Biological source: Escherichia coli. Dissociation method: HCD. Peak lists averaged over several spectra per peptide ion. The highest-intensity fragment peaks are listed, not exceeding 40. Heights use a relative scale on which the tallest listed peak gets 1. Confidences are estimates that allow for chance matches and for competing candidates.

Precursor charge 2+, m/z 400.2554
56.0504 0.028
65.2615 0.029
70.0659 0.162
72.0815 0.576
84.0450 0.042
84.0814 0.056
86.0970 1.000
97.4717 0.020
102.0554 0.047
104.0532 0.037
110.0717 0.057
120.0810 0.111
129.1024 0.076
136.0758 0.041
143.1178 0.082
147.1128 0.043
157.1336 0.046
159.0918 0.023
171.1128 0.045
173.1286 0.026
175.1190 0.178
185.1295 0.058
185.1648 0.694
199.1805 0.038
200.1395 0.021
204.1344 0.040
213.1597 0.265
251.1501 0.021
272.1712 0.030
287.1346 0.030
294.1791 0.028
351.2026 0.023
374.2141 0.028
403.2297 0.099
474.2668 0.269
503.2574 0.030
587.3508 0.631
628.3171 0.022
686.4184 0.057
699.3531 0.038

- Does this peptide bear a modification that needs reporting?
  None to report.

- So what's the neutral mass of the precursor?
  Result 798.496 Da; calc: (m/z − 1.00728) × 2.

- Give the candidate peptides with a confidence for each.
  LVIAVER
Match probability: 0.99
Runners-up: n/a

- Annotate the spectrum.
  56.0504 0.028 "none"
65.2615 0.029 "none"
70.0659 0.162 "none"
72.0815 0.576 "imm V"
84.0450 0.042 "imm E-H2O"
84.0814 0.056 "none"
86.0970 1.000 "imm L/I"
97.4717 0.020 "none"
102.0554 0.047 "imm E"
104.0532 0.037 "none"
110.0717 0.057 "none"
120.0810 0.111 "none"
129.1024 0.076 "none"
136.0758 0.041 "none"
143.1178 0.082 "internal AV-CO"
147.1128 0.043 "none"
157.1336 0.046 "internal IA-CO"
159.0918 0.023 "none"
171.1128 0.045 "internal AV"
173.1286 0.026 "none"
175.1190 0.178 "y1"
185.1295 0.058 "internal IA"
185.1648 0.694 "a2"
199.1805 0.038 "none"
200.1395 0.021 "none"
204.1344 0.040 "none"
213.1597 0.265 "b2"
251.1501 0.021 "none"
272.1712 0.030 "none"
287.1346 0.030 "y2-NH3"
294.1791 0.028 "y5(2+)"
351.2026 0.023 "none"
374.2141 0.028 "none"
403.2297 0.099 "y3"
474.2668 0.269 "y4"
503.2574 0.030 "none"
587.3508 0.631 "y5"
628.3171 0.022 "none"
686.4184 0.057 "y6"
699.3531 0.038 "none"